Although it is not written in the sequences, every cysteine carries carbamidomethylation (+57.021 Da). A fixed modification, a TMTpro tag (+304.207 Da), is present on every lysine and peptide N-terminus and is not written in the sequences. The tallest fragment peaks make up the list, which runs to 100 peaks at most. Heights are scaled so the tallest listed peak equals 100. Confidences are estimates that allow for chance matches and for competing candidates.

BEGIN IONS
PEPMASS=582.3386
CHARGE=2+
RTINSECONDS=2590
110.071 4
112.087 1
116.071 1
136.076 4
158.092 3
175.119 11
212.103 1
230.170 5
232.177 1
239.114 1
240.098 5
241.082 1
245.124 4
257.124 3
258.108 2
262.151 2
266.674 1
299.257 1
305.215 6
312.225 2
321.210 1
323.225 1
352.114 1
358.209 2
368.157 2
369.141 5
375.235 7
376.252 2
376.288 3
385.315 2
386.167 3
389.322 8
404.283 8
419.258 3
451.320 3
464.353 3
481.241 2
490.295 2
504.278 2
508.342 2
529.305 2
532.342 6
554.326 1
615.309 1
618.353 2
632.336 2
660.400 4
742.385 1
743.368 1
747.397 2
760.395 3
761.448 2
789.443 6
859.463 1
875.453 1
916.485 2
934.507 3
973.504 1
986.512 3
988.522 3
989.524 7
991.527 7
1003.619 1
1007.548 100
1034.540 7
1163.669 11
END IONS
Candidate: VQQELSR
Estimated confidence: tentative
Other candidates: VQQEISR (tentative)
Mass alone cannot separate the I and L versions.
Observed mass: 1162.663 Da
Peak annotations under the best match:
175.119 → y1 +R
262.151 → y2 +S
375.235 → y3 +L
504.278 → y4 +E
632.336 → y5 +Q
760.395 → y6 +Q
404.283 → b1 +V
532.342 → b2 +Q
660.400 → b3 +Q
789.443 → b4 +E
158.092 → y1-17
245.124 → y2-17
358.209 → y3-17
615.309 → y5-17
742.385 → y6-18
743.368 → y6-17
376.288 → a1
761.448 → a4
1163.669 → precursor
368.157 → internal QQE-18
386.167 → internal QQE
112.087 → immonium R-17
305.215 → intact tag

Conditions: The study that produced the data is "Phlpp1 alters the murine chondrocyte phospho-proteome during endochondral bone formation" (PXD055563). The sample was taken from Mus musculus. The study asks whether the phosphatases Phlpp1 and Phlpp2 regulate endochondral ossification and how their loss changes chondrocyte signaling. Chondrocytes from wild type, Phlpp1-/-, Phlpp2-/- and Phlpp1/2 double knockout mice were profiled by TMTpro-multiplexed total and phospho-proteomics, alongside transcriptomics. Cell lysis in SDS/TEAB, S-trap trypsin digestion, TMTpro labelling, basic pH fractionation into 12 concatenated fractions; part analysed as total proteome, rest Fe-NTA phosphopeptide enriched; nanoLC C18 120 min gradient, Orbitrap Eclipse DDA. Sample conditions: material: chondrocytes; extract: total protein (unenriched); fraction: 08. Protein digestion was performed with trypsin.